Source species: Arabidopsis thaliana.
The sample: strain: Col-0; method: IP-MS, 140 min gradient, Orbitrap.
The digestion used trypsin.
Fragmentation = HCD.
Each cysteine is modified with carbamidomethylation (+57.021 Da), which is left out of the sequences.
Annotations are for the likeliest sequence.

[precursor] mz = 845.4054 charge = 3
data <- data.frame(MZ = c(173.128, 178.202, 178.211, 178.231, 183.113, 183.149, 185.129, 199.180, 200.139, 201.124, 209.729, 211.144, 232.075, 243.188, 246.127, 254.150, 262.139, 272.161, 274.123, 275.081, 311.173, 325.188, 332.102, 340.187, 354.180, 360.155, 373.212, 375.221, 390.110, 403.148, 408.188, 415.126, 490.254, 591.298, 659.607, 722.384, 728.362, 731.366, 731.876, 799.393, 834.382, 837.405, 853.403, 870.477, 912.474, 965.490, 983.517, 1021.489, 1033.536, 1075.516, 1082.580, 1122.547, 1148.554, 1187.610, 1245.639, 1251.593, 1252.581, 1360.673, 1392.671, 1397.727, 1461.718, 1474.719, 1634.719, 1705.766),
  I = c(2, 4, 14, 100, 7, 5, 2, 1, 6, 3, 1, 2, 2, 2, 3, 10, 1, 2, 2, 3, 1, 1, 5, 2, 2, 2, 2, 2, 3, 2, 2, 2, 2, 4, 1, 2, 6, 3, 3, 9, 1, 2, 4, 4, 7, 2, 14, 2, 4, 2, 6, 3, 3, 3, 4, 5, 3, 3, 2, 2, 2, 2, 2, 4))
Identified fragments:
173.13: a2+
183.11: b2-H2O+
201.12: b2+
254.15: b3-H2O+
262.14: y2+
272.16: b3+
332.10: GNC internal
375.22: y3+
390.11: CND internal
490.25: y4+
591.30: y5+
728.36: y6+
799.39: y7+
853.40: y15++
912.47: y8+
965.49: y9-H2O+
983.52: y9+
1082.58: y10+
1245.64: y11+
1360.67: y12+
1474.72: y13+
1705.77: y15+
Suggested sequence: LSALGNCIACNDYVALAHTDLDK
ID confidence: high, 99%
Molecular formula: C107H172N30O37S2 | Theoretical neutral mass: 2533.1941 Da | Precursor error: +0.1 ppm | Intensity explained: 33% | Bonds covered: 15 of 22 | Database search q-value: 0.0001 | Precursor neutral mass: 2533.194 Da